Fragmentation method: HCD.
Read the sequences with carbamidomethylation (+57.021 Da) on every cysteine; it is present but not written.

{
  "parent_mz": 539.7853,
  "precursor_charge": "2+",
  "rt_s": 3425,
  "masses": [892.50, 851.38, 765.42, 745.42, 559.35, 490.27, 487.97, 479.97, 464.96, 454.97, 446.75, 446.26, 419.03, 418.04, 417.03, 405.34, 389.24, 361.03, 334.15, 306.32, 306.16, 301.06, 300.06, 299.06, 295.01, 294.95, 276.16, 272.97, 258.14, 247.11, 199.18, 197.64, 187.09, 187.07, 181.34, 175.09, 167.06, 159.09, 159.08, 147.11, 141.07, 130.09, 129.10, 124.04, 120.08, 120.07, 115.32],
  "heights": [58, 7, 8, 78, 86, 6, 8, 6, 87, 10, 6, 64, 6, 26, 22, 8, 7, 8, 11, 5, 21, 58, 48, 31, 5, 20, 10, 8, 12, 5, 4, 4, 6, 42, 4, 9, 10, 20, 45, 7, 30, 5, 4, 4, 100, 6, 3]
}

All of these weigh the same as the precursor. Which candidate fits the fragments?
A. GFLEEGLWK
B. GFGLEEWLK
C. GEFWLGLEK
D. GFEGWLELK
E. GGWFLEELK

The answer is GEFWLGLEK, option C.

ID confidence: high, 99%
Ions assigned: 120.08 [imm F] | 559.35 [y_5] | 745.42 [y_6] | 446.26 [y_4] | 892.50 [y_7] | 159.08 [a_2] | 187.07 [b_2] | 306.16 [int FW-CO] | 159.09 [imm W] | 258.14 [y_2-H2O] | 334.15 [int FW] | 276.16 [y_2] | 147.11 [y_1] | 389.24 [y_3] | 446.75 [y_7++] | 130.09 [y_1-NH3] | 129.10 [y_1-H2O]